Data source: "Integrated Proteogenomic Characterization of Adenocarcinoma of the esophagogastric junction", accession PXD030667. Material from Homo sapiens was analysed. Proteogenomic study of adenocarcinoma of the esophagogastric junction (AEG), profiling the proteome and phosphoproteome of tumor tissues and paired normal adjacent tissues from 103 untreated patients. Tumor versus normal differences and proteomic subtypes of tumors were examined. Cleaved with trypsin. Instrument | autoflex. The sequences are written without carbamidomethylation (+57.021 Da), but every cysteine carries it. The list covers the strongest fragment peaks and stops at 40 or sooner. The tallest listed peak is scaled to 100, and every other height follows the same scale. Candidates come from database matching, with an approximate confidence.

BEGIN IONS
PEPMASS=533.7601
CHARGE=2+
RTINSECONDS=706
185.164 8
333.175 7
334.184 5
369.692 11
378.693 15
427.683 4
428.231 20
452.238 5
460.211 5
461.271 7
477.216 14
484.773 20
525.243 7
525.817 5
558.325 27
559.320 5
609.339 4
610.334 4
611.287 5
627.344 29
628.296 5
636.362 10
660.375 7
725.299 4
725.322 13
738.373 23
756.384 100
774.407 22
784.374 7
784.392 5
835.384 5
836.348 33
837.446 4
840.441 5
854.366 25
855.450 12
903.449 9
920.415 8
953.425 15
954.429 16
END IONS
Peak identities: 333.175 = y3, 461.271 = y4, 558.325 = y5, 725.322 = y6, 854.366 = y7, 427.683 = y7++, 953.425 = y8, 477.216 = y8++, 920.415 = b8, 627.344 = y6-H3PO4, 756.384 = y7-H3PO4, 836.348 = y7-H2O, 378.693 = y7-H3PO4++, 855.450 = y8-H3PO4, 428.231 = y8-H3PO4++, 636.362 = b6-H3PO4, 185.164 = a2, 484.773 = precursor-H3PO4++, 525.243 = precursor-NH3++, 954.429 = y8 iso1
Peptide call: LVES(ph)PKEGK
Confidence: 99%
Modifications: phosphorylation on S4
Formula: C43H76N11O18P
Monoisotopic mass: 1065.5107 Da
Matched intensity: 73%
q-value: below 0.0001
Protein match: Cyclin-L2 (CCNL2, Q96S94)
Precursor neutral mass: 1065.506 Da
Stretches of unproven order: E7-G8